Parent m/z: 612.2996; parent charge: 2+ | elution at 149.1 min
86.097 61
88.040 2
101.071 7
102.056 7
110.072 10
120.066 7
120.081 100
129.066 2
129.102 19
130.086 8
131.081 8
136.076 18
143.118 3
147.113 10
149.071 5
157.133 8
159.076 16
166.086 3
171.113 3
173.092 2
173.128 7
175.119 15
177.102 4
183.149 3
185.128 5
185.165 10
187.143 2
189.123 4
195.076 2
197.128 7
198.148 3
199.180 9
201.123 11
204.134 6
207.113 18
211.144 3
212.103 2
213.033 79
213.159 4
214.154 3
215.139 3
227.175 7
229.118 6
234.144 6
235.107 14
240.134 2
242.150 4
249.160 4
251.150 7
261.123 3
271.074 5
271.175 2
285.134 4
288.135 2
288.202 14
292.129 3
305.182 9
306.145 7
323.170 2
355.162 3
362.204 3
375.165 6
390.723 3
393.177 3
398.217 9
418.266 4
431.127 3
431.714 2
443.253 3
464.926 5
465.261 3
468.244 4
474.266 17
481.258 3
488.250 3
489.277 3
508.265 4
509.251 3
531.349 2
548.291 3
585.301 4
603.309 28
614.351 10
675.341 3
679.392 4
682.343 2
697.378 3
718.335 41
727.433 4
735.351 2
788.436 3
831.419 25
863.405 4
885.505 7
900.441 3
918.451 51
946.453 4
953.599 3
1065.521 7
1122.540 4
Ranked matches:
- TGFSLDEGELR [confident]
PTMs: none; Matched intensity: 54%; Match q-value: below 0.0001; From protein: NSFL1 cofactor p47 (nsfl1c, Q5U3U1); Protein's organism: Danio rerio
Fragment annotation: 175.119 [y1]; 288.202 [y2]; 474.266 [y4]; 603.309 [y5]; 718.335 [y6]; 831.419 [y7]; 918.451 [y8]; 1065.521 [y9]; 1122.540 [y10]; 159.076 [b2]; 306.145 [b3]; 393.177 [b4]; 271.175 [y2-NH3]; 585.301 [y5-H2O]; 900.441 [y8-H2O]; 288.135 [b3-H2O]; 375.165 [b4-H2O]; 488.250 [b5-H2O]; 131.081 [a2]; 173.128 [int SL-CO]; 201.123 [int SL]; 207.113 [int FS-CO]; 229.118 [int LD]; 235.107 [int FS]; 292.129 [int GFS]; 86.097 [immonium L/I]; 88.040 [immonium D]; 102.056 [immonium E]; 120.081 [immonium F]

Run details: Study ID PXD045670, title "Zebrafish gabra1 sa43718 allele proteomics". Source species: Danio rerio. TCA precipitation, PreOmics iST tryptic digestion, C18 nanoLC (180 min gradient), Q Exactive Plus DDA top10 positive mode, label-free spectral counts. Experimental condition: material: whole brain homogenate. enzyme=trypsin.